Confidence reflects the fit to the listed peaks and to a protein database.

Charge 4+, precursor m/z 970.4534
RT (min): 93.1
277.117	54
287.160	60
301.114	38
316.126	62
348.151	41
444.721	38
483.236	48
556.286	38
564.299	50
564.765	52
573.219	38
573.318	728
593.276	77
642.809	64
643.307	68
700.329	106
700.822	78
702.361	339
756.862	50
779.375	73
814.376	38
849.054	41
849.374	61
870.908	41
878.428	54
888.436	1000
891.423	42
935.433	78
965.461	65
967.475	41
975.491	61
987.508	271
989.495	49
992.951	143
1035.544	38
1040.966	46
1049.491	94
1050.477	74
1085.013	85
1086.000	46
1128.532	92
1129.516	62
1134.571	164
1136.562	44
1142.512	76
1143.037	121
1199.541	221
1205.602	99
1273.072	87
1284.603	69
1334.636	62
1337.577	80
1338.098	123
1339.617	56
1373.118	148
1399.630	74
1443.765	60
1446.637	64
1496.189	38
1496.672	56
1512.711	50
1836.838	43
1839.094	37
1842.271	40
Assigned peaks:
* 573.318 = y5
* 287.160 = y5²⁺
* 702.361 = y6
* 888.436 = y7
* 444.721 = y7²⁺
* 987.508 = y8
* 1134.571 = y9
* 1205.602 = y10
* 1334.636 = y11
* 891.423 = y15²⁺
* 564.299 = b5
* 965.461 = b9
* 483.236 = b9²⁺
* 1128.532 = b10
* 564.765 = b10²⁺
* 593.276 = b11²⁺
* 1284.603 = b12
* 642.809 = b12²⁺
* 1399.630 = b13
* 700.329 = b13²⁺
* 1512.711 = b14
* 756.862 = b14²⁺
* 870.908 = b16²⁺
* 935.433 = b17²⁺
* 992.951 = b18²⁺
* 1049.491 = b19²⁺
* 1085.013 = b20²⁺
* 1142.512 = b21²⁺
* 1199.541 = b22²⁺
* 1273.072 = b23²⁺
* 849.054 = b23³⁺
* 1337.577 = b24²⁺
* 1373.118 = b25²⁺
* 1446.637 = b26²⁺
* 1496.189 = b27²⁺
* 556.286 = y5-NH3
* 1040.966 = b19-NH3²⁺
* 277.117 = FE internal
* 301.114 = ADN internal
* 316.126 = WE internal
* 348.151 = FEA internal
* 643.307 = b12²⁺ M+1
Possible sequences:
#1 ARHAQGGTWYGVDINNEDIADNFEAFVWEPAMVR (99%)
Modifications: none | Elemental formula: C173H248N48O53S | Calculated monoisotopic mass: 3877.7907 Da | Precursor error: -1.6 ppm | Share of listed intensity explained: 80% | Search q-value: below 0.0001 | From protein: T-complex protein 1 subunit eta (CCT7, Q99832) | Observed mass: 3877.784 Da | Residues the ladder does not order: A1-Q5, G6-W9, P30-R34

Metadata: The material is from Homo sapiens. Digested with trypsin. The measurements used Q Exactive HF-X as the mass spectrometer and HCD for fragmentation.